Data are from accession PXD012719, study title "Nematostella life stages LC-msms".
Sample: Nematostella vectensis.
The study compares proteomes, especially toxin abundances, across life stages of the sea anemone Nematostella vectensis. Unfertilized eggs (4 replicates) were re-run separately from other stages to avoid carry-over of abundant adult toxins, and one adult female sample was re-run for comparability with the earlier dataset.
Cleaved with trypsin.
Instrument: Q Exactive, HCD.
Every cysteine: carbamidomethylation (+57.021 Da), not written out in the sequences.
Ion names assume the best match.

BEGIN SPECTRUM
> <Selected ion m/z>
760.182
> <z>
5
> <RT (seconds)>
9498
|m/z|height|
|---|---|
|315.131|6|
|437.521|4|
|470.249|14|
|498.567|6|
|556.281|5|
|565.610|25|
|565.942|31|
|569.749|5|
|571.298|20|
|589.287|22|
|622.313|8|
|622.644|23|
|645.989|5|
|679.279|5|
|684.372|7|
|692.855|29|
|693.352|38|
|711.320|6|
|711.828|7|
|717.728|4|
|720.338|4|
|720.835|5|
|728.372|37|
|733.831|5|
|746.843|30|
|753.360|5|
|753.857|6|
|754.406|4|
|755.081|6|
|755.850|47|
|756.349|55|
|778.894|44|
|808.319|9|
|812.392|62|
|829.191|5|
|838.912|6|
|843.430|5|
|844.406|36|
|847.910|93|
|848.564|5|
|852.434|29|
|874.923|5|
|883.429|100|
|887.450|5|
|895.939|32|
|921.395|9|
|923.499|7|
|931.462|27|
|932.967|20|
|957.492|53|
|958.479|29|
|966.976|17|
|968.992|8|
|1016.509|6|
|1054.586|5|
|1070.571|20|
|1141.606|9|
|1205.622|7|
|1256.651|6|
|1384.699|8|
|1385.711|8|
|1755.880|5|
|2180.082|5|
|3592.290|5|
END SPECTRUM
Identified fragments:
mz,ion
470.25,y4
571.30,y5 +T
684.37,y6 +L
844.41,y7 +C
957.49,y8 +I
1070.57,y9 +I
1141.61,y10 +A
1256.65,y11 +D
1384.70,y13 +GA
692.86,y13²⁺
728.37,y14²⁺ +A
778.89,y15²⁺ +T
852.43,y16²⁺ +F
895.94,y17²⁺ +S
931.46,y18²⁺ +A
966.98,y19²⁺ +A
1016.51,y20²⁺ +V
569.75,b10²⁺
720.34,b13²⁺ +IST
755.85,b14²⁺ +A
812.39,b15²⁺ +I
847.91,b16²⁺ +A
565.61,b16³⁺
883.43,b17²⁺ +A
589.29,b17³⁺
932.97,b18²⁺ +V
622.31,b18³⁺
645.99,b19³⁺ +A
843.43,y16-H2O²⁺
887.45,y17-NH3²⁺
958.48,y19-NH3²⁺
711.32,b13-H2O²⁺
711.83,b13-NH3²⁺
746.84,b14-H2O²⁺
838.91,b16-H2O²⁺
874.92,b17-NH3²⁺
315.13,internal AGAD
565.94,b16³⁺ M+1
693.35,y13²⁺ M+1
720.84,b13²⁺ M+1
756.35,b14²⁺ M+1
1385.71,y13 M+1
Ranked matches:
1. HNLEGYADTHISTAIAAVAASFTAGADAIICLTHTGR, probability 99%
Mods: only the fixed ones
Molecular formula: C164H258N48O54S
Share of listed intensity explained: 88%
Backbone bonds with an ion: 21 of 36
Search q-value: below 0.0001
From protein: Pyruvate kinase (NEMVEDRAFT_v1g157664, A7RER9)
Position in protein: 395-431
Order taken from the database: H1-H10, I11-T13, G25-A26, H34-R37